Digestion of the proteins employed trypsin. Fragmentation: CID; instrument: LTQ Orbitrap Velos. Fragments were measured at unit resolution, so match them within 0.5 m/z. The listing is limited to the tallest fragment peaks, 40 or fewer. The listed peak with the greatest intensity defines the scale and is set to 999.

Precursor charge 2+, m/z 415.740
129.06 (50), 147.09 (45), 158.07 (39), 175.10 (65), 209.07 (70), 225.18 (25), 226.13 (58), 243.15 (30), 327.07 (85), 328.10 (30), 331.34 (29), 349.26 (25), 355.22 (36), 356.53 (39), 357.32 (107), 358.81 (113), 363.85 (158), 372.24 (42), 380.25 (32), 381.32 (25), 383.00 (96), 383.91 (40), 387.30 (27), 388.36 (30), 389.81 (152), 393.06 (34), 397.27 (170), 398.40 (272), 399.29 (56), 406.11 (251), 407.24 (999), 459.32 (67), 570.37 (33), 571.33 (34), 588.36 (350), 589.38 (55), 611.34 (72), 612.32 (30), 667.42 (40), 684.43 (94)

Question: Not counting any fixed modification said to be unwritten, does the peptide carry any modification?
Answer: The answer is no.

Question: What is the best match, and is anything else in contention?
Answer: NKEQALK, probability 99%

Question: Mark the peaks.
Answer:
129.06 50 y1-H2O
147.09 45 y1
158.07 39 ?
175.10 65 ?
209.07 70 ?
225.18 25 b2-H2O
226.13 58 b2-NH3
243.15 30 ?
327.07 85 ?
328.10 30 ?
331.34 29 y3
349.26 25 ?
355.22 36 b3-NH3
356.53 39 ?
357.32 107 ?
358.81 113 y6++
363.85 158 ?
372.24 42 b3
380.25 32 ?
381.32 25 ?
383.00 96 ?
383.91 40 ?
387.30 27 ?
388.36 30 ?
389.81 152 ?
393.06 34 ?
397.27 170 ?
398.40 272 ?
399.29 56 ?
406.11 251 ?
407.24 999 ?
459.32 67 y4
570.37 33 y5-H2O
571.33 34 ?
588.36 350 y5
589.38 55 y5 isotope
611.34 72 ?
612.32 30 ?
667.42 40 b6-NH3
684.43 94 b6

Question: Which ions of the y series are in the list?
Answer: y1, y3, y4, y5 and y6.

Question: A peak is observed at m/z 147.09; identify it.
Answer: The identity of the m/z 147.09 peak is y1: the last residue (K), charge 1+.